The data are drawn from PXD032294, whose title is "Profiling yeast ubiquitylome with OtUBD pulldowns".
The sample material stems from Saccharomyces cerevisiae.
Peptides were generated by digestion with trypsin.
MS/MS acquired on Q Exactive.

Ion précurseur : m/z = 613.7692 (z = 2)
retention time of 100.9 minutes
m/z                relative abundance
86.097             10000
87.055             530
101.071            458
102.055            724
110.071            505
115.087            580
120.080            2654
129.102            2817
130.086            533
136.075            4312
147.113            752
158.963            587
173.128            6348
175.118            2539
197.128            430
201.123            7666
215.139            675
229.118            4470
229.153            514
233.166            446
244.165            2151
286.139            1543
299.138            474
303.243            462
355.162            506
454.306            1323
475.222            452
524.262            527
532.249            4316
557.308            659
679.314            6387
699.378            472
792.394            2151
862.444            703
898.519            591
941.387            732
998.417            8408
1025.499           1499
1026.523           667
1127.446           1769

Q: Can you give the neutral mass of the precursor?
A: 1225.524 Da, obtained as 2 × (m/z − 1.00728).

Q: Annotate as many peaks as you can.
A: 175.118 [y1], 475.222 [y4], 532.249 [y5], 679.314 [y6], 792.394 [y7], 941.387 [y8], 998.417 [y9], 1127.446 [y10], 229.118 [b2], 286.139 [b3], 201.123 [a2], 86.097 [imm(L/I)], 87.055 [imm(N)], 102.055 [imm(E)], 120.080 [imm(F)]

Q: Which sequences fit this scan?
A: {"VEGC(mmts)LFGNGER": 0.99}

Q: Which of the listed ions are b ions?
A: b2 and b3.